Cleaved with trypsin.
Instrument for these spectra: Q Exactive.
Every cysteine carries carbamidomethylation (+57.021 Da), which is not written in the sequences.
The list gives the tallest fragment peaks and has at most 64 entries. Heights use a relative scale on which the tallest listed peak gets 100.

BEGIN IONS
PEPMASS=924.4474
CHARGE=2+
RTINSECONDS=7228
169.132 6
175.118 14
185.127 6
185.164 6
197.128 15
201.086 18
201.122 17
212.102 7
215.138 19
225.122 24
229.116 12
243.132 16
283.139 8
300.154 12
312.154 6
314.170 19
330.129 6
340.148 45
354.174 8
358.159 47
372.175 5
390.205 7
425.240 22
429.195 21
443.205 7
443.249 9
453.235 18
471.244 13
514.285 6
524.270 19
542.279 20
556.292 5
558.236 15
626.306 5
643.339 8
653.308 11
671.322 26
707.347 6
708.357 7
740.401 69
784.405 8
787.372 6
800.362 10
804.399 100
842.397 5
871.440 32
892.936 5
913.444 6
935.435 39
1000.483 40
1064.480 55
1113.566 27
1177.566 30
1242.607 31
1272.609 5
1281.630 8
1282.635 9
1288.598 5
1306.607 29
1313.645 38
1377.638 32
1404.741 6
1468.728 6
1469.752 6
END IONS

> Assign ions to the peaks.
175.118 -> y1, 707.347 -> y6, 804.399 -> y7, 935.435 -> y8, 1064.480 -> y9, 243.132 -> b2, 372.175 -> b3, 556.292 -> b5, 784.405 -> b7, 913.444 -> b8, 787.372 -> y7-NH3, 225.122 -> b2-H2O, 215.138 -> a2, 300.154 -> internal AEV, 314.170 -> internal ELA, 340.148 -> internal EVE-H2O, 358.159 -> internal EVE, 429.195 -> internal AEVE

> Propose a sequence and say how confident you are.
  ELELAEVEMPGLMACR - firm